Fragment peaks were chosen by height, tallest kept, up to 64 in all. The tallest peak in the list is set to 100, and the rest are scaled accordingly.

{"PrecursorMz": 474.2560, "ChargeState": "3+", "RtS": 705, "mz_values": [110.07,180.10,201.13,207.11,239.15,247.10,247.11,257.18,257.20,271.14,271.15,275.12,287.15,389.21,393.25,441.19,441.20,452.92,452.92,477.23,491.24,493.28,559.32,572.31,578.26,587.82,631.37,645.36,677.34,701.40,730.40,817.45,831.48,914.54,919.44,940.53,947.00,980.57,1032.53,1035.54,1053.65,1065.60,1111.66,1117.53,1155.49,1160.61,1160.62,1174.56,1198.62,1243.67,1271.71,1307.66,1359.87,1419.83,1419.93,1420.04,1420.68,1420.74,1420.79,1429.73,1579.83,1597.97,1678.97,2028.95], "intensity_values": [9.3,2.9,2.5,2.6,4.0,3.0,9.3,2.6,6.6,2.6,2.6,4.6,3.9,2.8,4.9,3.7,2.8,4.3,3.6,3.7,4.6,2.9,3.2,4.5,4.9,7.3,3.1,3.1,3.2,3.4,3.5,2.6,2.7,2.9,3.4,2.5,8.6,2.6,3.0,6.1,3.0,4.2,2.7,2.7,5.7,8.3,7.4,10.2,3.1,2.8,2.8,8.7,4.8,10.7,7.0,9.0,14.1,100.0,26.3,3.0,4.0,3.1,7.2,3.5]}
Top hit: LM(+15.99)KLELVHHGPM (99%)
Formula: C63H105N17O16S2
Calculated monoisotopic mass: 1419.7367 Da
Error: +6.7 ppm
Intensity explained: 44%
Bond coverage: 10 of 11
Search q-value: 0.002
Protein's organism: Homo sapiens
Order not shown by the fragments: E5-L6
Matched peaks: 110.07 (immonium H), 247.11 (y2), 389.21 (b3), 441.19 (y4), 452.92 (parent-CH4SO³⁺), 559.32 (b9²⁺), 572.31 (y10-NH3²⁺), 578.26 (y5), 587.82 (b10²⁺), 677.34 (y6), 919.44 (y8), 980.57 (b8), 1032.53 (y9), 1160.62 (y10), 1243.67 (y11-CH4SO), 1271.71 (b11), 1307.66 (y11), 1420.74 (parent)

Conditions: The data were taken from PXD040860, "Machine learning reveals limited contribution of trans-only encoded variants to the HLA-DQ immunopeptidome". The sample is from Homo sapiens. Sample conditions: run type: fraction series; strain: IHW09061; material: HLA-homozygous B lymphoblastoid cells; medium: RPMI with 15% fetal bovine serum and sodium pyruvate; extract: HLA-DQ-bound peptides (SPVL3 antibody affinity eluate); fraction: RP-HPLC fraction 21. Sample preparation did not include digestion with a protease. Measurements were performed with TripleTOF 5600 as the instrument.